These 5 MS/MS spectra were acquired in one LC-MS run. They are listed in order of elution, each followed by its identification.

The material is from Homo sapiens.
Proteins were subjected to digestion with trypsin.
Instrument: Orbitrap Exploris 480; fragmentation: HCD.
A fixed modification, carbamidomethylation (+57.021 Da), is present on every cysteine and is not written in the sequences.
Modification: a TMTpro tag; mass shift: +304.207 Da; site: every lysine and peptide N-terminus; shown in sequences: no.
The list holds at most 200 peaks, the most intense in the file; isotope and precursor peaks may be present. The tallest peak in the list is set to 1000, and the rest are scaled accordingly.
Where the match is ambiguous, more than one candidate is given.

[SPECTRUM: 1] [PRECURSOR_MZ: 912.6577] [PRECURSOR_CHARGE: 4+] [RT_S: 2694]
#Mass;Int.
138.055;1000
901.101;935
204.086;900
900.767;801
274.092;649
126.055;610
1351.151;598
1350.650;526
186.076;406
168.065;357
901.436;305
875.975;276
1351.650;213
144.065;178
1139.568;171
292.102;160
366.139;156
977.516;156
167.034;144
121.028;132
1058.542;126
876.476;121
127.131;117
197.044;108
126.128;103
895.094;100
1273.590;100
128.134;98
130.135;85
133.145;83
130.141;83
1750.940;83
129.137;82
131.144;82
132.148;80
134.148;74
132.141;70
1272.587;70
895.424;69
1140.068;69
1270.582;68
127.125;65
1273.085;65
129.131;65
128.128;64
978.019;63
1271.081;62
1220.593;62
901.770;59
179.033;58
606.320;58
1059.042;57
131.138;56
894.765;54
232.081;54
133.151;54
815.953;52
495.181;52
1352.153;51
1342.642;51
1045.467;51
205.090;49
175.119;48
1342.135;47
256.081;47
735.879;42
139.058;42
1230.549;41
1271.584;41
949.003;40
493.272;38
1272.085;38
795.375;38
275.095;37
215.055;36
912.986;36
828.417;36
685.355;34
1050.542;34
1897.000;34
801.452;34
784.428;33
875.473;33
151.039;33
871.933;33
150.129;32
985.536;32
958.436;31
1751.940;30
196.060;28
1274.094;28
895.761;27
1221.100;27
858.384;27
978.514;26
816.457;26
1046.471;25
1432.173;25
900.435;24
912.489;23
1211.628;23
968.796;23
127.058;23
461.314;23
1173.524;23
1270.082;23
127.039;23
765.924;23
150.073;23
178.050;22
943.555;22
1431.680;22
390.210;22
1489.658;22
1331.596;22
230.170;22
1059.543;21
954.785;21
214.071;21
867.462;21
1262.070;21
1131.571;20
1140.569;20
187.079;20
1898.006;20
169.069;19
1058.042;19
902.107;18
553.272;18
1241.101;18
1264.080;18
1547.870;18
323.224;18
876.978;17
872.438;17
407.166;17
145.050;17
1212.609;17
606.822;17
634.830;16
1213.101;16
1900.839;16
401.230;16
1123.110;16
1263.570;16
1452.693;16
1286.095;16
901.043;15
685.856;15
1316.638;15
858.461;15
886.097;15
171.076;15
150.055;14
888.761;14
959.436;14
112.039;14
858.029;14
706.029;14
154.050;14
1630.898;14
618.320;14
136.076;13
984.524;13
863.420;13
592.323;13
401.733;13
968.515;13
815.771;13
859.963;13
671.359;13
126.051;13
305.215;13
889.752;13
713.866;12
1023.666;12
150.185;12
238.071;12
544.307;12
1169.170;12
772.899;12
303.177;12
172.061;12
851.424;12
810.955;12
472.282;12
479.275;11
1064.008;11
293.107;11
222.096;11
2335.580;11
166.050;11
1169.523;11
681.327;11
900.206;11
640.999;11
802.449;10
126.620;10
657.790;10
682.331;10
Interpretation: RPGGEPSPEGTTGQSYNQYSQR and O-linked sugar of composition HexNAc1Hex1NeuAc2 (+947.323 Da), position not fixed by the fragments
Assignment confidence: highly likely, 90%
Matched peaks: 175.119 is y1 | 390.210 is y3 | 553.272 is y4 | 795.375 is y6 | 958.436 is y7 | 1045.467 is y8 | 1173.524 is y9 | 1230.549 is y10 | 1331.596 is y11 | 1489.658 is y13 | 858.384 is y15++ | 461.314 is b1 | 801.452 is b5 | 401.230 is b5++ | 985.536 is b7 | 493.272 is b7++ | 1211.628 is b9 | 606.320 is b9++ | 634.830 is b10++ | 685.355 is b11++ | 735.879 is b12++ | 828.417 is b14++ | 871.933 is b15++ | 784.428 is b5-NH3 | 138.055 is ox HexNAc fragment | 144.065 is ox HexNAc fragment | 168.065 is ox HexNAc-2H2O | 186.076 is ox HexNAc-H2O | 204.086 is ox HexNAc | 274.092 is ox NeuAc-H2O | 292.102 is ox NeuAc | 366.139 is ox HexHexNAc | 900.767 is Y0+++ | 1350.650 is Y0++ | 305.215 is cleaved tag | 126.128 is reporter ion | 127.125 is reporter ion | 127.131 is reporter ion | 128.128 is reporter ion | 128.134 is reporter ion | 129.131 is reporter ion | 129.137 is reporter ion | 130.135 is reporter ion | 130.141 is reporter ion | 131.138 is reporter ion | 131.144 is reporter ion | 132.141 is reporter ion | 132.148 is reporter ion | 133.145 is reporter ion | 133.151 is reporter ion | 134.148 is reporter ion | 139.058 is ox HexNAc fragment iso1 | 169.069 is ox HexNAc-2H2O iso1 | 187.079 is ox HexNAc-H2O iso1 | 205.090 is ox HexNAc iso1 | 275.095 is ox NeuAc-H2O iso1 | 293.107 is ox NeuAc iso1 | 401.733 is b5++ iso1 | 606.822 is b9++ iso1 | 685.856 is b11++ iso1 | 802.449 is b5 iso1 | 872.438 is b15++ iso1 | 901.101 is Y0+++ iso1 | 901.436 is Y0+++ iso2 | 901.770 is Y0+++ iso3 | 959.436 is y7 iso1 | 1046.471 is y8 iso1 | 1351.151 is Y0++ iso1 | 1351.650 is Y0++ iso2 | 1352.153 is Y0++ iso3

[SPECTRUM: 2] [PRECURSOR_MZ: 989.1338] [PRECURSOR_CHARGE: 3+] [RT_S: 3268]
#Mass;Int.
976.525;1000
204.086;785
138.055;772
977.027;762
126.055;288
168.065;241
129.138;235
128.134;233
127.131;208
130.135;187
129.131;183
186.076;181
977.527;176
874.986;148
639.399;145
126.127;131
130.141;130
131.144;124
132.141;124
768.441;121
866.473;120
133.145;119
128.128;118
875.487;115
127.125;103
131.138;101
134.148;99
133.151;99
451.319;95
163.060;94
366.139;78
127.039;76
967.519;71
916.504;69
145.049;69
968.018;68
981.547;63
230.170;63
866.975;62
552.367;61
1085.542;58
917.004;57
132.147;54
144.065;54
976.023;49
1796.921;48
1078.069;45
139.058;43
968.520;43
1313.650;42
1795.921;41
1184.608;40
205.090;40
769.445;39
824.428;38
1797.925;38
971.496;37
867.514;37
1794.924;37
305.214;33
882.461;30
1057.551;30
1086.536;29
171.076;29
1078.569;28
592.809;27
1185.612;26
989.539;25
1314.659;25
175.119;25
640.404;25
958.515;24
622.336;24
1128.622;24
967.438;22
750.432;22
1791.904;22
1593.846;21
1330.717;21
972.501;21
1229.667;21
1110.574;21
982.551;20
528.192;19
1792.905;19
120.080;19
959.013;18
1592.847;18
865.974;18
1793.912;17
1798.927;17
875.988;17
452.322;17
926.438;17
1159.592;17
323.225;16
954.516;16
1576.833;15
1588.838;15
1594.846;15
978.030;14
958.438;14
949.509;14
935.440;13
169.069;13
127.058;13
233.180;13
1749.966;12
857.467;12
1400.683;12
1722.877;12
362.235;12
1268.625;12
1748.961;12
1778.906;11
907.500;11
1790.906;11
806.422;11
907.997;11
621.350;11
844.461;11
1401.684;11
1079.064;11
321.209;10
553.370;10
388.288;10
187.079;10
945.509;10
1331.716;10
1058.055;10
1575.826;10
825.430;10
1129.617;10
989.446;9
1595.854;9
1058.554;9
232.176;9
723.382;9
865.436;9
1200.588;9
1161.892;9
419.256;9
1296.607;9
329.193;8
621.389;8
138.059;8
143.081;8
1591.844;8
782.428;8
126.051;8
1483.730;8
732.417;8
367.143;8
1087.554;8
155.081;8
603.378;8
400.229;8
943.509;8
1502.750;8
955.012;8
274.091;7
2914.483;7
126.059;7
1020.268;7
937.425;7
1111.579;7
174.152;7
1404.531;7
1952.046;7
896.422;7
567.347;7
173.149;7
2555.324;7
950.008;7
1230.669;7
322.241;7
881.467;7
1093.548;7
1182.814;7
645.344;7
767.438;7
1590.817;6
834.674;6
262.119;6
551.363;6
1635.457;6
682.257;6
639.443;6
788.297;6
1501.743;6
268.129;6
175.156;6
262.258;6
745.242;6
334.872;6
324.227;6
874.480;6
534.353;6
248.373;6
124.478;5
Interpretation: N[Glycan:HexNAc2Hex5]TTFNVESTK
Assignment confidence: highly likely, 90%
Molecular formula: C110[13C]14H203N17[15N]4O60
Theoretical neutral mass: 2964.3830 Da
Matched peaks: 451.319 is y1 | 552.367 is y2 | 639.399 is y3 | 768.441 is y4 | 867.514 is y5 | 1128.622 is y7 | 1229.667 is y8 | 1330.717 is y9 | 621.350 is b3 | 882.461 is b5 | 1110.574 is b7 | 534.353 is y2-H2O | 621.389 is y3-H2O | 750.432 is y4-H2O | 138.055 is ox HexNAc fragment | 144.065 is ox HexNAc fragment | 168.065 is ox HexNAc-2H2O | 186.076 is ox HexNAc-H2O | 204.086 is ox HexNAc | 366.139 is ox HexHexNAc | 528.192 is ox Hex2HexNAc | 874.986 is Y0++ | 976.525 is Y1++ | 1078.069 is Y2++ | 1748.961 is Y0 | 262.119 is int FN | 120.080 is immonium F | 305.214 is cleaved tag | 126.127 is reporter ion | 127.125 is reporter ion | 127.131 is reporter ion | 128.128 is reporter ion | 128.134 is reporter ion | 129.131 is reporter ion | 129.138 is reporter ion | 130.135 is reporter ion | 130.141 is reporter ion | 131.138 is reporter ion | 131.144 is reporter ion | 132.141 is reporter ion | 132.147 is reporter ion | 133.145 is reporter ion | 133.151 is reporter ion | 134.148 is reporter ion | 139.058 is ox HexNAc fragment iso1 | 169.069 is ox HexNAc-2H2O iso1 | 187.079 is ox HexNAc-H2O iso1 | 205.090 is ox HexNAc iso1 | 367.143 is ox HexHexNAc iso1 | 452.322 is y1 iso1 | 553.370 is y2 iso1 | 640.404 is y3 iso1 | 769.445 is y4 iso1 | 875.487 is Y0++ iso1 | 875.988 is Y0++ iso2 | 977.027 is Y1++ iso1 | 977.527 is Y1++ iso2 | 978.030 is Y1++ iso3 | 1078.569 is Y2++ iso1 | 1079.064 is Y2++ iso2 | 1111.579 is b7 iso1 | 1129.617 is y7 iso1 | 1230.669 is y8 iso1 | 1331.716 is y9 iso1 | 1749.966 is Y0 iso1

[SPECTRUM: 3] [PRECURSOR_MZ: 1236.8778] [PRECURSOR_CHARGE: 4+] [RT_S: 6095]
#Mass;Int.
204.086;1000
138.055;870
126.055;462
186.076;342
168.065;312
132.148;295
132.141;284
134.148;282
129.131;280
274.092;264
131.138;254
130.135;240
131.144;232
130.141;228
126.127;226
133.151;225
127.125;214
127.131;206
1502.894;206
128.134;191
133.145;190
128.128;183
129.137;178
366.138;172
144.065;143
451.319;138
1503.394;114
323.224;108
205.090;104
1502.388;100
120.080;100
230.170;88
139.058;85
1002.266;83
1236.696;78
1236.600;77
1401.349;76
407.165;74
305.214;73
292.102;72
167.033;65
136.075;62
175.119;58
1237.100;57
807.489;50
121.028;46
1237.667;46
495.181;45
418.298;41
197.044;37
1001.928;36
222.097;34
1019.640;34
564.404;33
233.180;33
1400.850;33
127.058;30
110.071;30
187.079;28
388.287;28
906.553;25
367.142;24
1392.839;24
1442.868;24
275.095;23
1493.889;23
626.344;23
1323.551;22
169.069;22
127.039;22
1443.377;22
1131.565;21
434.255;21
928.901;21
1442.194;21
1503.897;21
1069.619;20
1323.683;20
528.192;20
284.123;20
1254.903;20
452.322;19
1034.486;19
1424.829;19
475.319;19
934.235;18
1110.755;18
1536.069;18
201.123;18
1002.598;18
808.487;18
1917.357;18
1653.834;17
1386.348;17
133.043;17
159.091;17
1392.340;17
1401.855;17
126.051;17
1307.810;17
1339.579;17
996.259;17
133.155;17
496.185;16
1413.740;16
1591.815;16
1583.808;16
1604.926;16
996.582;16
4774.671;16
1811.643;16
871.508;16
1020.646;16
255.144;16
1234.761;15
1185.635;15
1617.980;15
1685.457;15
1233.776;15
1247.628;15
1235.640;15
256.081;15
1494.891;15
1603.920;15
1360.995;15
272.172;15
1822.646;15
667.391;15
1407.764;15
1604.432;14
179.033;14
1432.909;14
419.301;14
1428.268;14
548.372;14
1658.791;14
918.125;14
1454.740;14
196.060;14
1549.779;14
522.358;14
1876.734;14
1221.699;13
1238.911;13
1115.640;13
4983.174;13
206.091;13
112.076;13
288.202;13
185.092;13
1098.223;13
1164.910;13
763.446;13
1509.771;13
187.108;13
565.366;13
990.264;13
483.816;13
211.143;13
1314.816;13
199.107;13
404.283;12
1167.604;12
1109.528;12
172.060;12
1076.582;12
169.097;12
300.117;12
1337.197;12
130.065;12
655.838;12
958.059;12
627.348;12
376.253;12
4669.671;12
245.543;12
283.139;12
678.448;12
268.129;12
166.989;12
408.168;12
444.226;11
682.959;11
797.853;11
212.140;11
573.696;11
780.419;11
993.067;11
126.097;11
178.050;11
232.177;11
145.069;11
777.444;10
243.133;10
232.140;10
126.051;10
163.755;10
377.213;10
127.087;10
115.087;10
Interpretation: IFLKEVNDTLLVNELK with an N-glycan of about 2143 Da, composition not settled, taking the precursor as the M+1 isotope peak
Assignment confidence: highly likely, 90%
Matched peaks: 451.319 is y1 | 564.404 is y2 | 807.489 is y4 | 906.553 is y5 | 1019.640 is y6 | 1233.776 is y8 | 418.298 is b1 | 1110.755 is b4 | 138.055 is ox HexNAc fragment | 144.065 is ox HexNAc fragment | 168.065 is ox HexNAc-2H2O | 186.076 is ox HexNAc-H2O | 204.086 is ox HexNAc | 366.138 is ox HexHexNAc | 528.192 is ox Hex2HexNAc | 934.235 is Y0+++ | 1001.928 is Y1+++ | 1069.619 is Y2+++ | 1400.850 is Y0++ | 1502.388 is Y1++ | 1603.920 is Y2++ | 243.133 is int EL | 120.080 is immonium F | 305.214 is cleaved tag | 126.127 is reporter ion | 127.125 is reporter ion | 127.131 is reporter ion | 128.128 is reporter ion | 128.134 is reporter ion | 129.131 is reporter ion | 129.137 is reporter ion | 130.135 is reporter ion | 130.141 is reporter ion | 131.138 is reporter ion | 131.144 is reporter ion | 132.141 is reporter ion | 132.148 is reporter ion | 133.145 is reporter ion | 133.151 is reporter ion | 133.155 is reporter ion | 134.148 is reporter ion | 139.058 is ox HexNAc fragment iso1 | 145.069 is ox HexNAc fragment iso1 | 169.069 is ox HexNAc-2H2O iso1 | 187.079 is ox HexNAc-H2O iso1 | 205.090 is ox HexNAc iso1 | 206.091 is ox HexNAc iso2 | 367.142 is ox HexHexNAc iso1 | 419.301 is b1 iso1 | 452.322 is y1 iso1 | 808.487 is y4 iso1 | 1002.266 is Y1+++ iso1 | 1002.598 is Y1+++ iso2 | 1020.646 is y6 iso1 | 1401.349 is Y0++ iso1 | 1401.855 is Y0++ iso2 | 1502.894 is Y1++ iso1 | 1503.394 is Y1++ iso2 | 1503.897 is Y1++ iso3 | 1604.432 is Y2++ iso1 | 1604.926 is Y2++ iso2

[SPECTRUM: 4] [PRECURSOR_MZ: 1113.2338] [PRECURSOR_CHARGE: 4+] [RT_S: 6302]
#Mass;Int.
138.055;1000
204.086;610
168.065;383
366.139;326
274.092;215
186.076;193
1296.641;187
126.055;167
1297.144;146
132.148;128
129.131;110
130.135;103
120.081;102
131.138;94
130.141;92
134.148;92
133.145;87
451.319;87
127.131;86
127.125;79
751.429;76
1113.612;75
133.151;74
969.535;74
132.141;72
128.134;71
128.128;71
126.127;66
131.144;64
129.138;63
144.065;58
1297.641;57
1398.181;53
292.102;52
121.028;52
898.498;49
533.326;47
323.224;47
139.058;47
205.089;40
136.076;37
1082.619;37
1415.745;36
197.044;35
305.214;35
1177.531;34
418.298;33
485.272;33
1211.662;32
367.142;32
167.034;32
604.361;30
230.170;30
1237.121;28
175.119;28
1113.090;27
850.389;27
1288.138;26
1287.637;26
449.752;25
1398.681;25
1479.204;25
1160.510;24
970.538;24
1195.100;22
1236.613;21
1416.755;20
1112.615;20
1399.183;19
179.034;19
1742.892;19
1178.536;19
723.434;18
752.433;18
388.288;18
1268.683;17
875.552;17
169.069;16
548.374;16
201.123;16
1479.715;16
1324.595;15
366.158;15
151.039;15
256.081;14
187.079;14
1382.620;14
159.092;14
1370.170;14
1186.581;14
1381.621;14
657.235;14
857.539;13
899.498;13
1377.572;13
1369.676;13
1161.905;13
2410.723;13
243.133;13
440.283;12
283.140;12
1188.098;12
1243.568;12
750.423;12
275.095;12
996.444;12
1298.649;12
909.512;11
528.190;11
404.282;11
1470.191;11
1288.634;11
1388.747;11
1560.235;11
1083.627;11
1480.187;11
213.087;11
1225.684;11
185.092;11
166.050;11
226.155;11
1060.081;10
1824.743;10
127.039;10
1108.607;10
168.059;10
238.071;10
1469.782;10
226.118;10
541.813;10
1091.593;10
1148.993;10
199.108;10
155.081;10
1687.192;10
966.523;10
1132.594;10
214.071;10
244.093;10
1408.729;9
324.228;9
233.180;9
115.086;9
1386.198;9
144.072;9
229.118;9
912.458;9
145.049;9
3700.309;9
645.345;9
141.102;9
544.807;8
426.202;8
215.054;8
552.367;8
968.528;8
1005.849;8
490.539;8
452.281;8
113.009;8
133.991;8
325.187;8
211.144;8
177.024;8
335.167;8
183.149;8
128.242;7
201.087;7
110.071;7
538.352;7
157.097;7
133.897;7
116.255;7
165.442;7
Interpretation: LDAFFALEGFPTEPN[Glycan:HexNAc4Hex5Fuc1NeuAc1]SSSR isolated at M+1
Assignment confidence: highly likely, 90%
Molecular formula: C181[13C]7H291N29[15N]2O91
Theoretical neutral mass: 4447.9272 Da
Matched peaks: 175.119 is y1 | 418.298 is b1 | 533.326 is b2 | 604.361 is b3 | 751.429 is b4 | 898.498 is b5 | 969.535 is b6 | 1082.619 is b7 | 1211.662 is b8 | 1268.683 is b9 | 1415.745 is b10 | 1742.892 is b13 | 723.434 is a4 | 138.055 is ox HexNAc fragment | 144.065 is ox HexNAc fragment | 168.065 is ox HexNAc-2H2O | 186.076 is ox HexNAc-H2O | 204.086 is ox HexNAc | 274.092 is ox NeuAc-H2O | 292.102 is ox NeuAc | 366.139 is ox HexHexNAc | 528.190 is ox Hex2HexNAc | 657.235 is ox HexHexNAcNeuAc | 1195.100 is Y0++ | 1296.641 is Y1++ | 1369.676 is Y1+Fuc++ | 1398.181 is Y2++ | 1479.204 is Y3++ | 1560.235 is Y4++ | 199.108 is int PT | 243.133 is int LE | 120.081 is immonium F | 305.214 is cleaved tag | 126.127 is reporter ion | 127.125 is reporter ion | 127.131 is reporter ion | 128.128 is reporter ion | 128.134 is reporter ion | 129.131 is reporter ion | 129.138 is reporter ion | 130.135 is reporter ion | 130.141 is reporter ion | 131.138 is reporter ion | 131.144 is reporter ion | 132.141 is reporter ion | 132.148 is reporter ion | 133.145 is reporter ion | 133.151 is reporter ion | 134.148 is reporter ion | 139.058 is ox HexNAc fragment iso1 | 169.069 is ox HexNAc-2H2O iso1 | 187.079 is ox HexNAc-H2O iso1 | 205.089 is ox HexNAc iso1 | 275.095 is ox NeuAc-H2O iso1 | 367.142 is ox HexHexNAc iso1 | 752.433 is b4 iso1 | 899.498 is b5 iso1 | 970.538 is b6 iso1 | 1083.627 is b7 iso1 | 1297.144 is Y1++ iso1 | 1297.641 is Y1++ iso2 | 1370.170 is Y1+Fuc++ iso1 | 1398.681 is Y2++ iso1 | 1399.183 is Y2++ iso2 | 1416.755 is b10 iso1 | 1479.715 is Y3++ iso1

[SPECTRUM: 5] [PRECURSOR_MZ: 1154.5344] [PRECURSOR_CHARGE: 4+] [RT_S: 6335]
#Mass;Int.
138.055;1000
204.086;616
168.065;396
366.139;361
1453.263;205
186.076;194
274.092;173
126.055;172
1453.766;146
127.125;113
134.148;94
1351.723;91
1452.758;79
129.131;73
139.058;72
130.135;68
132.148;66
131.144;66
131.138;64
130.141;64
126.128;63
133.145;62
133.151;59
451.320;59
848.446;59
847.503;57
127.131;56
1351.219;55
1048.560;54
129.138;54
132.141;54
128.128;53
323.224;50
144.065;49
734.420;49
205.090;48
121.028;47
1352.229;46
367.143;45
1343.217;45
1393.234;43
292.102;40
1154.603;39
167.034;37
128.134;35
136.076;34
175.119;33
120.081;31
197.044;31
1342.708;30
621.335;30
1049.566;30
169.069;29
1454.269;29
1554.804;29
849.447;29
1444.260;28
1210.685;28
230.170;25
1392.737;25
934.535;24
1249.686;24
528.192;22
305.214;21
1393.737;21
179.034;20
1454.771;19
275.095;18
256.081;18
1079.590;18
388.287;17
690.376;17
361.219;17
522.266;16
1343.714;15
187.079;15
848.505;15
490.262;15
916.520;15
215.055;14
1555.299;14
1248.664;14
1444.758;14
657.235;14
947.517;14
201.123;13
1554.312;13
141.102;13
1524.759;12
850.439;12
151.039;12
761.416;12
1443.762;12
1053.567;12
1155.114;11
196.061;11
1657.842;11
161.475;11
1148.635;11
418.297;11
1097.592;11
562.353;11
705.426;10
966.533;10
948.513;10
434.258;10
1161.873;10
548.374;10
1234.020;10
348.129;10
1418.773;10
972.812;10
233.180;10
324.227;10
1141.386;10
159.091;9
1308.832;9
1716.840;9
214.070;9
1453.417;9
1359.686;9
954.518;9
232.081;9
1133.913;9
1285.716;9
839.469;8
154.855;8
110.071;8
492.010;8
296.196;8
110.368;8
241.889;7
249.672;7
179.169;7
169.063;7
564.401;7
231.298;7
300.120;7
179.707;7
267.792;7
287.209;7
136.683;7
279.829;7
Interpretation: GCVLLSYLN[Glycan:HexNAc4Hex5NeuAc1]ETVTVSASLESVR
Assignment confidence: highly likely, 90%
Molecular formula: C184[13C]7H317N33[15N]2O92S
Theoretical neutral mass: 4614.1099 Da
Matched peaks: 175.119 is y1 | 361.219 is y3 | 490.262 is y4 | 690.376 is y6 | 761.416 is y7 | 848.446 is y8 | 947.517 is y9 | 1048.560 is y10 | 522.266 is b2 | 621.335 is b3 | 734.420 is b4 | 847.503 is b5 | 934.535 is b6 | 1097.592 is b7 | 1210.685 is b8 | 1554.804 is b11 | 916.520 is b6-H2O | 1079.590 is b7-H2O | 138.055 is ox HexNAc fragment | 144.065 is ox HexNAc fragment | 168.065 is ox HexNAc-2H2O | 186.076 is ox HexNAc-H2O | 204.086 is ox HexNAc | 274.092 is ox NeuAc-H2O | 292.102 is ox NeuAc | 366.139 is ox HexHexNAc | 528.192 is ox Hex2HexNAc | 657.235 is ox HexHexNAcNeuAc | 1351.219 is Y0++ | 1452.758 is Y1++ | 1554.312 is Y2++ | 201.123 is int LS | 136.076 is immonium Y | 305.214 is cleaved tag | 126.128 is reporter ion | 127.125 is reporter ion | 127.131 is reporter ion | 128.128 is reporter ion | 128.134 is reporter ion | 129.131 is reporter ion | 129.138 is reporter ion | 130.135 is reporter ion | 130.141 is reporter ion | 131.138 is reporter ion | 131.144 is reporter ion | 132.141 is reporter ion | 132.148 is reporter ion | 133.145 is reporter ion | 133.151 is reporter ion | 134.148 is reporter ion | 139.058 is ox HexNAc fragment iso1 | 169.069 is ox HexNAc-2H2O iso1 | 187.079 is ox HexNAc-H2O iso1 | 205.090 is ox HexNAc iso1 | 275.095 is ox NeuAc-H2O iso1 | 367.143 is ox HexHexNAc iso1 | 848.505 is b5 iso1 | 849.447 is y8 iso1 | 948.513 is y9 iso1 | 1049.566 is y10 iso1 | 1351.723 is Y0++ iso1 | 1352.229 is Y0++ iso2 | 1453.263 is Y1++ iso1 | 1453.766 is Y1++ iso2 | 1454.269 is Y1++ iso3